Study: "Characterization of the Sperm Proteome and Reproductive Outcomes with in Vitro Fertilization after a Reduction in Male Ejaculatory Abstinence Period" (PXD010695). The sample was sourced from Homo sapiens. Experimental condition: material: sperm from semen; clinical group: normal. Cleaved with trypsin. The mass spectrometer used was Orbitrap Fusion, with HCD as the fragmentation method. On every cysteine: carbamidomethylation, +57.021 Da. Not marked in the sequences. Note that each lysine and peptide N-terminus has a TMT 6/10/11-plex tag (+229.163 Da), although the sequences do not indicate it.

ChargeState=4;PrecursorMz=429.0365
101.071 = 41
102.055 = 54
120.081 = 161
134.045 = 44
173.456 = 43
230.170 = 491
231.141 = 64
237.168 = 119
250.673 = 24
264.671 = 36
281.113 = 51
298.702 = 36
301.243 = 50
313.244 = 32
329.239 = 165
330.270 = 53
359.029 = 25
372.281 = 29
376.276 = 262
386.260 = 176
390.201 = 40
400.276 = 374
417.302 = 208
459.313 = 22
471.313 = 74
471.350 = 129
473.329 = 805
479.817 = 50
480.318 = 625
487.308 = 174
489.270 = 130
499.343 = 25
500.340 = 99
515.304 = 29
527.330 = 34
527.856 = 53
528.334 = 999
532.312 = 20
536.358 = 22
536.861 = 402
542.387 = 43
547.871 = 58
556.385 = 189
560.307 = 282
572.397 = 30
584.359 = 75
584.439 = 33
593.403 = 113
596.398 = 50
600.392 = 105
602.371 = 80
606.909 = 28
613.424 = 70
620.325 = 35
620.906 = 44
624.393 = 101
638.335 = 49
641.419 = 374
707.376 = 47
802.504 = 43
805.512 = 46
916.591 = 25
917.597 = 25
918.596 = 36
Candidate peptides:
1. VAQILKEPK: confident, 99%
Mods: only the fixed ones | Theoretical neutral mass: 1712.1169 Da | Mass error: +0.0 ppm | Bond coverage: 8 of 8 | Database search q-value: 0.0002 | Residues whose order the peaks leave open: none
Annotation:
- 528.334: b_3
- 473.329: y_2
- 480.318: y_4++
- 230.170: whole tag
- 536.861: y_5++
- 400.276: b_2
- 641.419: b_4
- 376.276: y_1
- 556.385: b_6++
- 487.308: internal KE
- 329.239: b_1
- 471.350: internal LK
- 237.168: y_2++
- 593.403: y_6++
- 600.392: internal LKE
- 624.393: b_4-NH3
- 500.340: a_3
- 602.371: y_3
- 584.359: y_3-H2O
- 471.313: y_4-H2O++
- 613.424: a_4
- 547.871: b_6-NH3++
- 102.055: E immonium
- 527.856: y_5-H2O++
- 301.243: a_1
- 620.906: b_7++
- 101.071: Q immonium
- 372.281: a_2
- 459.313: internal KE-CO